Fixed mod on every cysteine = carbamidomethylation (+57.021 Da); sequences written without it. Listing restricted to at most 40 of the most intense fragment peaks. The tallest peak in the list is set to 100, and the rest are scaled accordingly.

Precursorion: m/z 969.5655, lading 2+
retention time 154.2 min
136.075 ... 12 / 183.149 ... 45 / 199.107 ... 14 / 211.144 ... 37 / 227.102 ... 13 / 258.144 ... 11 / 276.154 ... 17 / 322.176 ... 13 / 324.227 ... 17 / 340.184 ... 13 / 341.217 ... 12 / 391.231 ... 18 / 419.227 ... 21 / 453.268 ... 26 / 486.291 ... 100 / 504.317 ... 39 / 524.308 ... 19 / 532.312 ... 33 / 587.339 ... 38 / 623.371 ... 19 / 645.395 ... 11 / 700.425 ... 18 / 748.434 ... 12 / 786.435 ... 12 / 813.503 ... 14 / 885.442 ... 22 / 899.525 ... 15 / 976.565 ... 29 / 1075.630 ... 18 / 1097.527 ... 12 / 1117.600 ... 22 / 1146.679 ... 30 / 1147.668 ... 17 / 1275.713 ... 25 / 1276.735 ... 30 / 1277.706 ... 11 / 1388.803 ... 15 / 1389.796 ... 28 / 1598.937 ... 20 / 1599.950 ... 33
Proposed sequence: EPLPLLEAVYLLTPIEK, very high
Modifications: none; Formula: C93H152N18O26; Precursor error: +2.0 ppm; Matched intensity: 73%; Bonds covered: 12 of 16; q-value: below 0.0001; Neutral mass: 1937.116 Da; Stretches of unproven order: E1-P2, P4-L5, P14-I15, E16-K17
Ion assignments:
ion	m/z
imm(Y)	136.075
PL-CO internal	183.149
a2	199.107
PL internal	211.144
b2	227.102
y2-H2O	258.144
y2	276.154
b3-H2O	322.176
LPL internal	324.227
b3	340.184
b4-H2O	419.227
PLLE internal	453.268
y4	486.291
PLLEA internal	524.308
b5-H2O	532.312
y5	587.339
PLLEAV internal	623.371
b6-H2O	645.395
y6	700.425
y7	813.503
y8	976.565
y9	1075.630
y10	1146.679
y11	1275.713
y12	1388.803
y14	1598.937
y14 13C	1599.950

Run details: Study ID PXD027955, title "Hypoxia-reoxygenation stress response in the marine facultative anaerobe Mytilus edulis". The sample was prepared from Mytilus edulis. Recorded for this sample: material: digestive gland mitochondria; extract: phosphoprotein enrichment; treatment: hypoxia-reoxygenation (10 min anoxia, 15 min reoxygenation). Digest: trypsin. The peptides were measured on Q Exactive.